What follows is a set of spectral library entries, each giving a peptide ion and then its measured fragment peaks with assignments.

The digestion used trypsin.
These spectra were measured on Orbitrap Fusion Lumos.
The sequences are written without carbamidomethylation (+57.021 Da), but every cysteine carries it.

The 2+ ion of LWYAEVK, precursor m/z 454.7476
mz 101.0712 intensity 1.2
mz 102.0552 intensity 1.6 = immonium E
mz 110.0711 intensity 2.8
mz 113.1070 intensity 3.0
mz 120.0807 intensity 4.9
mz 129.1021 intensity 21.5 = y1-H2O
mz 130.0862 intensity 6.6 = y1-NH3
mz 136.0756 intensity 9.4 = immonium Y
mz 141.1020 intensity 70.1
mz 147.1128 intensity 19.8 = y1
mz 157.1332 intensity 1.8
mz 159.0917 intensity 21.2 = immonium W
mz 170.0602 intensity 4.3
mz 173.0922 intensity 1.5 = internal AE-CO
mz 173.1286 intensity 24.2
mz 175.1188 intensity 2.8
mz 183.1125 intensity 2.3
mz 183.1492 intensity 7.3
mz 185.0922 intensity 1.7
mz 186.1232 intensity 1.9
mz 187.0866 intensity 20.0
mz 187.1440 intensity 3.5
mz 197.1287 intensity 1.6
mz 201.0872 intensity 6.7 = internal AE
mz 201.1236 intensity 5.8 = internal EV-CO
mz 207.1129 intensity 7.7 = internal YA-CO
mz 211.1441 intensity 5.0
mz 213.0870 intensity 4.0
mz 215.1389 intensity 2.3
mz 228.1716 intensity 3.1 = y2-H2O
mz 229.1190 intensity 2.4 = internal EV
mz 235.1076 intensity 28.1 = internal YA
mz 240.1338 intensity 1.6
mz 244.1656 intensity 4.0
mz 246.1811 intensity 41.0 = y2
mz 255.1479 intensity 2.0
mz 257.1613 intensity 1.9
mz 258.1453 intensity 2.6
mz 259.1222 intensity 4.7
mz 261.1581 intensity 1.4
mz 263.1533 intensity 10.5
mz 272.1758 intensity 41.5 = a2
mz 275.1725 intensity 2.3
mz 285.2278 intensity 1.5
mz 288.1348 intensity 1.5
mz 297.1570 intensity 1.0
mz 300.1693 intensity 17.0 = b2
mz 302.1144 intensity 2.6
mz 305.1282 intensity 3.1
mz 315.1578 intensity 1.7
mz 320.1249 intensity 2.8
mz 322.1545 intensity 8.2 = internal WY-CO
mz 324.2268 intensity 1.2
mz 336.1541 intensity 2.3
mz 342.1303 intensity 3.9
mz 350.1506 intensity 8.5 = internal WY
mz 357.2135 intensity 17.7 = y3-H2O
mz 364.1505 intensity 55.0 = internal YAE
mz 370.2256 intensity 1.6
mz 375.2242 intensity 10.7 = y3
mz 376.1637 intensity 1.3
mz 388.2576 intensity 1.8
mz 391.2092 intensity 1.3
mz 395.2667 intensity 3.8
mz 404.1568 intensity 2.0
mz 421.1874 intensity 6.8 = internal WYA
mz 435.2242 intensity 6.5
mz 446.2610 intensity 27.1 = y4
mz 458.3021 intensity 1.4
mz 463.2199 intensity 7.7 = internal YAEV
mz 485.2579 intensity 1.2
mz 521.2543 intensity 1.4
mz 522.2328 intensity 2.0
mz 550.2302 intensity 9.9 = internal WYAE
mz 580.3845 intensity 2.3
mz 581.2914 intensity 1.7
mz 587.3217 intensity 1.4
mz 604.2728 intensity 1.3
mz 609.3264 intensity 100.0 = y5
mz 621.3018 intensity 2.1
mz 649.2925 intensity 2.1
mz 651.3529 intensity 1.4
mz 669.3592 intensity 4.7
mz 689.3586 intensity 1.7
mz 690.3728 intensity 1.5
mz 694.3928 intensity 1.3
mz 703.7582 intensity 1.4
mz 707.3708 intensity 6.0
mz 728.8467 intensity 1.4
mz 778.3766 intensity 10.3 = y6-NH3
mz 795.4025 intensity 38.8 = y6
mz 886.4567 intensity 6.6
Posterior probability: 99%

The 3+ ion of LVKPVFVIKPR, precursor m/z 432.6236
mz 115.0848 intensity 3.8
mz 120.0804 intensity 84.0 = immonium F
mz 129.0655 intensity 4.1
mz 129.1017 intensity 69.1
mz 130.0858 intensity 10.7
mz 136.0752 intensity 21.8
mz 143.1178 intensity 14.9
mz 147.1123 intensity 15.3
mz 148.4282 intensity 5.7
mz 155.0807 intensity 5.0
mz 157.1329 intensity 6.5
mz 159.0917 intensity 5.6
mz 169.1333 intensity 24.1 = internal PV-CO
mz 170.0599 intensity 25.4
mz 171.1125 intensity 5.8
mz 173.0920 intensity 4.6
mz 173.1284 intensity 11.7
mz 175.1186 intensity 39.9 = y1
mz 177.1021 intensity 5.7
mz 183.0760 intensity 6.0
mz 183.1478 intensity 3.8
mz 185.1646 intensity 37.3 = a2
mz 197.1280 intensity 19.4 = internal PV
mz 201.1232 intensity 9.3
mz 210.9499 intensity 3.9
mz 213.1591 intensity 6.9 = b2
mz 219.1492 intensity 4.5 = internal VF-CO
mz 226.1547 intensity 4.2 = internal KP
mz 228.1700 intensity 3.6 = internal VK
mz 231.1125 intensity 3.5
mz 233.1648 intensity 10.7
mz 234.1452 intensity 3.2
mz 235.1077 intensity 4.5
mz 242.1846 intensity 3.4 = internal IK
mz 244.1660 intensity 3.3
mz 247.1433 intensity 4.4 = internal VF
mz 249.1227 intensity 5.2
mz 255.1444 intensity 5.3 = y2-NH3
mz 260.1965 intensity 6.8
mz 261.1569 intensity 5.3
mz 271.1768 intensity 4.3
mz 274.1876 intensity 9.0
mz 286.1528 intensity 3.0
mz 288.2021 intensity 7.1
mz 303.1776 intensity 11.5
mz 304.1764 intensity 2.9
mz 307.2130 intensity 3.7
mz 310.1747 intensity 3.4
mz 315.1765 intensity 8.8
mz 322.1868 intensity 3.1
mz 325.2226 intensity 4.4 = internal VKP
mz 344.1959 intensity 12.7 = internal PVF
mz 356.2299 intensity 4.5
mz 360.0289 intensity 4.6
mz 362.0261 intensity 26.3
mz 363.0233 intensity 5.9
mz 375.1301 intensity 3.2
mz 387.2706 intensity 4.8
mz 400.2659 intensity 25.9 = y3
mz 415.2039 intensity 4.1
mz 423.2389 intensity 3.9
mz 429.7781 intensity 3.4 = y7++
mz 443.2629 intensity 9.3 = internal PVFV
mz 460.2661 intensity 33.0
mz 461.1584 intensity 3.5
mz 469.7346 intensity 4.8
mz 472.2900 intensity 7.2 = internal KPVF
mz 501.3112 intensity 10.2
mz 502.3043 intensity 6.5
mz 505.2573 intensity 4.0
mz 513.3490 intensity 56.6 = y4
mz 522.3016 intensity 3.1
mz 533.8497 intensity 7.2
mz 537.2728 intensity 3.1
mz 543.3361 intensity 23.0
mz 545.3074 intensity 8.8
mz 546.3058 intensity 20.1
mz 561.7949 intensity 5.5
mz 571.3524 intensity 4.2
mz 588.3445 intensity 27.7
mz 589.3364 intensity 16.1
mz 599.3414 intensity 6.2
mz 607.3312 intensity 5.8
mz 612.4153 intensity 34.8 = y5
mz 651.3427 intensity 11.9
mz 652.3571 intensity 4.4
mz 664.3577 intensity 18.1
mz 665.3720 intensity 8.9
mz 677.3622 intensity 3.5
mz 684.4412 intensity 11.8 = b6
mz 688.3441 intensity 5.4
mz 692.3656 intensity 4.1
mz 693.3724 intensity 32.6
mz 721.0438 intensity 14.1
mz 735.4071 intensity 20.2
mz 759.4840 intensity 98.1 = y6
mz 764.4401 intensity 3.8
mz 858.5546 intensity 27.2 = y7
mz 955.6031 intensity 100.0 = y8
mz 1083.7028 intensity 37.6 = y9
Posterior probability: 99%

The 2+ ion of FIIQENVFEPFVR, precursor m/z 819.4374
mz 136.0735 intensity 17.3
mz 147.1125 intensity 6.8
mz 159.0763 intensity 9.9
mz 171.1131 intensity 5.1
mz 173.1281 intensity 4.8
mz 175.1189 intensity 34.3 = y1
mz 183.1116 intensity 4.2
mz 187.1443 intensity 5.5
mz 197.1283 intensity 5.3
mz 199.1805 intensity 5.3
mz 201.1232 intensity 10.7
mz 212.1030 intensity 6.0
mz 213.0869 intensity 5.6
mz 214.1184 intensity 4.7 = internal NV
mz 215.1389 intensity 14.4
mz 217.1338 intensity 5.5 = internal PF-CO
mz 225.1235 intensity 4.6
mz 228.1350 intensity 5.7
mz 229.1181 intensity 4.7
mz 233.1649 intensity 85.5 = a2
mz 241.0824 intensity 6.3
mz 242.1500 intensity 22.2 = internal IQ
mz 243.1345 intensity 10.5
mz 245.1275 intensity 6.2 = internal PF
mz 249.1560 intensity 4.0
mz 257.1607 intensity 4.0 = y2-NH3
mz 258.1090 intensity 11.5 = internal QE
mz 258.1426 intensity 5.4
mz 261.1600 intensity 54.2 = b2
mz 272.1634 intensity 7.5
mz 274.1851 intensity 2.9 = y2
mz 277.1187 intensity 3.4 = internal FE
mz 284.1992 intensity 4.3
mz 286.1408 intensity 4.8
mz 300.1561 intensity 2.8
mz 312.1585 intensity 3.4
mz 317.1749 intensity 7.3
mz 323.1726 intensity 3.9
mz 325.1483 intensity 3.9 = internal ENV-H2O
mz 341.1839 intensity 14.4
mz 342.1806 intensity 3.0
mz 343.1604 intensity 4.0 = internal ENV
mz 344.1987 intensity 5.7 = internal PFV
mz 354.1421 intensity 3.3 = internal QEN-H2O
mz 355.1245 intensity 7.6
mz 356.2283 intensity 2.9 = b3-H2O
mz 359.1923 intensity 3.4
mz 369.2476 intensity 5.1
mz 371.1936 intensity 9.4 = internal IQE
mz 372.1508 intensity 5.3 = internal QEN
mz 374.1766 intensity 2.9
mz 374.2441 intensity 6.3 = b3
mz 426.1967 intensity 5.7
mz 440.2168 intensity 3.2
mz 451.2305 intensity 5.7
mz 454.1909 intensity 4.9
mz 471.2177 intensity 4.2 = internal QENV
mz 485.2234 intensity 4.7
mz 501.2830 intensity 29.7 = y4-NH3
mz 518.3096 intensity 99.4 = y4
mz 563.3054 intensity 4.0
mz 601.2561 intensity 5.9
mz 623.8106 intensity 6.1 = y10-H2O++
mz 629.3438 intensity 5.6 = y5-H2O
mz 630.3190 intensity 4.9 = y5-NH3
mz 647.3540 intensity 18.6 = y5
mz 667.2992 intensity 10.4
mz 692.3491 intensity 6.0
mz 719.3479 intensity 6.2
mz 728.3623 intensity 3.8 = b6-NH3
mz 780.3998 intensity 6.3
mz 781.3848 intensity 6.2
mz 794.4219 intensity 76.2 = y6
mz 879.4830 intensity 5.4
mz 880.4563 intensity 4.6
mz 893.4821 intensity 23.6 = y7
mz 894.4984 intensity 5.4
mz 903.4698 intensity 6.9
mz 990.4995 intensity 8.8 = y8-NH3
mz 995.4930 intensity 7.8
mz 1007.5276 intensity 80.9 = y8
mz 1010.5096 intensity 5.2
mz 1073.4966 intensity 5.1
mz 1094.5719 intensity 6.6
mz 1095.5498 intensity 5.1
mz 1105.5535 intensity 5.5
mz 1118.5673 intensity 20.1 = y9-H2O
mz 1136.5725 intensity 100.0 = y9
mz 1147.5664 intensity 6.1
mz 1148.5952 intensity 5.1
mz 1164.5983 intensity 9.5
mz 1166.5690 intensity 6.6
mz 1230.5729 intensity 5.0
mz 1246.6211 intensity 6.4 = y10-H2O
mz 1247.6173 intensity 32.6 = y10-NH3
mz 1264.6385 intensity 79.1 = y10
mz 1342.6688 intensity 7.0
mz 1343.6534 intensity 4.7
mz 1377.7253 intensity 69.3 = y11
mz 1387.6995 intensity 5.5
Posterior probability: 99%